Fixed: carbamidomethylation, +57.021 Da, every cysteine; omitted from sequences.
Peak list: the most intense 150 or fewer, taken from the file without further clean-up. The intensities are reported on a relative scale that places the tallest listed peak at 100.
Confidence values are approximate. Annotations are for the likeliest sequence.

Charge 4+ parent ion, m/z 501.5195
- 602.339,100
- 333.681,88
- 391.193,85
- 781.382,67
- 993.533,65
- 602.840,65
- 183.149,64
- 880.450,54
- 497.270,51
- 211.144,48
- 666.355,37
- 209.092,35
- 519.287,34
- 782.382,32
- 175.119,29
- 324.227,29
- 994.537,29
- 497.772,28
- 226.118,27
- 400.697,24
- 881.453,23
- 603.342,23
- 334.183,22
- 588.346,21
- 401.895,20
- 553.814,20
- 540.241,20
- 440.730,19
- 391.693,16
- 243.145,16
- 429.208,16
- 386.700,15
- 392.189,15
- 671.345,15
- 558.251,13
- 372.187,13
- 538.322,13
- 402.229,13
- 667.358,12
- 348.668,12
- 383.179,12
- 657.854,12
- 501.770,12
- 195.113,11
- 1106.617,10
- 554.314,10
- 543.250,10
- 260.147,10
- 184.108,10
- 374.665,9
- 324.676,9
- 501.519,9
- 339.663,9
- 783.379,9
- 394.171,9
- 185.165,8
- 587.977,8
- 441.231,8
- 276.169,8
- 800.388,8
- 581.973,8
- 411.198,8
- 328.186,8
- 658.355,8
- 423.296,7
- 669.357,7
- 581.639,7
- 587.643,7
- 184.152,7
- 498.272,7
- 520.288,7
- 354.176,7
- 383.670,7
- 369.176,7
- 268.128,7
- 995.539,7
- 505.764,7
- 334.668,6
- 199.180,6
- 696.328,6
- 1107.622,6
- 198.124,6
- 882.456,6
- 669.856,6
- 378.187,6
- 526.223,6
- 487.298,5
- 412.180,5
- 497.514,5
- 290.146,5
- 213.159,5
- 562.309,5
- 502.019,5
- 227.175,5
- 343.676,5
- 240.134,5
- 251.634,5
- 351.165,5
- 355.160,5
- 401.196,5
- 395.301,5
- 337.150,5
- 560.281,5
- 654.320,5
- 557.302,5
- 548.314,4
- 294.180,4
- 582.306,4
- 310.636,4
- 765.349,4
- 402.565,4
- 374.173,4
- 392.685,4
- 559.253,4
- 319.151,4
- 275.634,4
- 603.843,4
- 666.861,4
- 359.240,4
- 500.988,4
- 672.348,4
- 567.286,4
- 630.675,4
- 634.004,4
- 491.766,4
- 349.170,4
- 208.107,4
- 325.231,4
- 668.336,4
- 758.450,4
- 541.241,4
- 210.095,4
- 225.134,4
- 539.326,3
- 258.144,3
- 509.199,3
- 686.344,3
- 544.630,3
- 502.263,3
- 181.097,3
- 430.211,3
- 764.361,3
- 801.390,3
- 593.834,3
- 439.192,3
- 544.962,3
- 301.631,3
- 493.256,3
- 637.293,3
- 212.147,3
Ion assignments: y1+ +R 175.12; y2+ +D 290.15; y3+ +T 391.19; y4+ +K 519.29; y4++ 260.15; y5+ +F 666.36; y5++ 333.68; y6+ +D 781.38; y7+ +V 880.45; y7++ 440.73; y8+ +L 993.53; y8++ 497.27; y9+ +I 1106.62; y9++ 553.81; y10++ +P 602.34; y10+++ 401.90; y14+++ 544.63; y15+++ +E 587.64; b2+ +NK 243.15; b3+ +E 372.19; b4+ +G 429.21; b5+ +N 543.25; b6+ +K 671.35; b7+ +E 800.39; b7++ 400.70; b9++ +PI 505.76; b10++ +L 562.31; b12++ +VD 669.36; y4-NH3++ 251.63; y5-H2O++ 324.68; y6-NH3+ 764.36; y11-H2O++ 657.85; b2-H2O+ 225.13; b2-NH3+ 226.12; b3-H2O+ 354.18; b3-NH3+ 355.16; b4-H2O+ 411.20; b4-NH3+ 412.18; b5-NH3+ 526.22; b6-NH3+ 654.32; precursor++++ 501.52; internal PI-CO 183.15; internal LV-CO 185.17; internal IL-CO 199.18; internal PI 211.14; internal LV 213.16; internal IL 227.18; internal KE-H2O 240.13; internal KE 258.14; internal FK 276.17; internal PIL 324.23; internal LVD 328.19; internal PILV 423.30; internal PILVD 538.32; internal PI-CO isotope 184.15; internal PI isotope 212.15; internal PIL isotope 325.23; y5++ isotope 334.18; b7++ isotope 401.20; y10+++ isotope 402.23; y10+++ 2nd isotope 402.57; b4+ isotope 430.21; y7++ isotope 441.23; y8++ isotope 497.77; y8++ 2nd isotope 498.27; precursor++++ isotope 501.77; precursor++++ 2nd isotope 502.02; y4+ isotope 520.29; internal PILVD isotope 539.33; y14+++ isotope 544.96; y9++ isotope 554.31; y15+++ isotope 587.98; y10++ isotope 602.84; y10++ 2nd isotope 603.34; y10++ 3rd isotope 603.84; y11-H2O++ isotope 658.36; y5+ isotope 667.36; b12++ isotope 669.86; b6+ isotope 672.35; y6+ isotope 782.38; y6+ 2nd isotope 783.38; b7+ isotope 801.39; y7+ isotope 881.45; y7+ 2nd isotope 882.46; y8+ isotope 994.54; y8+ 2nd isotope 995.54; y9+ isotope 1107.62
Peptide: NKEGNKEPILVDFKTDR
Confidence in the match: confident, 99%
PTMs: none; Precursor mass error: +0.3 ppm; Intensity explained: 78%; Source protein: Protein SON (SON, P18583); Protein positions: 2327-2343; Observed mass: 2002.049 Da

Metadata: organism=Homo sapiens. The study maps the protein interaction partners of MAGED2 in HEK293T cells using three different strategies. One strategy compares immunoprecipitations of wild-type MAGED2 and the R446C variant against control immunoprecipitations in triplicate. Sample details: strain: HEK293T; material: cells. The digestion used trypsin. Peptides were fragmented with HCD.